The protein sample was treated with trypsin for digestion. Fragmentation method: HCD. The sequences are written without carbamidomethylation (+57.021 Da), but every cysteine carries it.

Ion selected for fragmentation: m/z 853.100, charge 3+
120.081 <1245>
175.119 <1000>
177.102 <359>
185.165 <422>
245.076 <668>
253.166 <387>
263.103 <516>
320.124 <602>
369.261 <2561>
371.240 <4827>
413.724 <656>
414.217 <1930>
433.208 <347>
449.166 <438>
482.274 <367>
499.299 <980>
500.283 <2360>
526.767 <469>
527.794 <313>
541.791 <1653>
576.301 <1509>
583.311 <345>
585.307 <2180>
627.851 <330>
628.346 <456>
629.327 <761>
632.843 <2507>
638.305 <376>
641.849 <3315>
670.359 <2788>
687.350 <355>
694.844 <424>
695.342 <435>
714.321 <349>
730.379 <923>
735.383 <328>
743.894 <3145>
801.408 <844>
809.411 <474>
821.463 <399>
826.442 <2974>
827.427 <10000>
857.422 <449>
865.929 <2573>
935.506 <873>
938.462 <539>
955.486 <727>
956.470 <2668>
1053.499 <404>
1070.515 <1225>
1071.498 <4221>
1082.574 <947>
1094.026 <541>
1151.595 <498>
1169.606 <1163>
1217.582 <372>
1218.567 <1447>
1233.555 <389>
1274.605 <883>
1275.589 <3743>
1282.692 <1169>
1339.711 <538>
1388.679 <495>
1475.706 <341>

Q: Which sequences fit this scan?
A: {"VLRPPGGGSNFSLGFDEPTEQ(+0.98)PVR": "fairly high, 90%"}

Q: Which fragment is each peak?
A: Imm-F (120.08), y1 (175.12), a2 (185.17), internal DE (245.08), internal FD (263.10), internal GFD (320.12), b3 (369.26), y3 (371.24), y7 2+ (414.22), internal LGFD (433.21), internal GFDE (449.17), y4-H2O (482.27), y4 (500.28), b11 2+ (541.79), b12-H2O 2+ (576.30), b12 2+ (585.31), y5 (629.33), b13-H2O 2+ (632.84), b13 2+ (641.85), b14 2+ (670.36), y12 2+ (694.84), y12 2+ 13C (695.34), y6 (730.38), b15-NH3 2+ (735.38), b15 2+ (743.89), b16 2+ (801.41), y7-H2O (809.41), b9 (821.46), y7 (827.43), b17-NH3 2+ (857.42), b17 2+ (865.93), b10 (935.51), y8-H2O (938.46), y8 (956.47), y9 (1071.50), b11 (1082.57), b21 2+ (1094.03), b12-H2O (1151.60), b12 (1169.61), y10 (1218.57), y11 (1275.59), b13 (1282.69), b14 (1339.71), y12 (1388.68), y13 (1475.71)

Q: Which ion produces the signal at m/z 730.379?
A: At m/z 730.379: y6, corresponding to the last 6 residues (TEQPVR), charge 1+.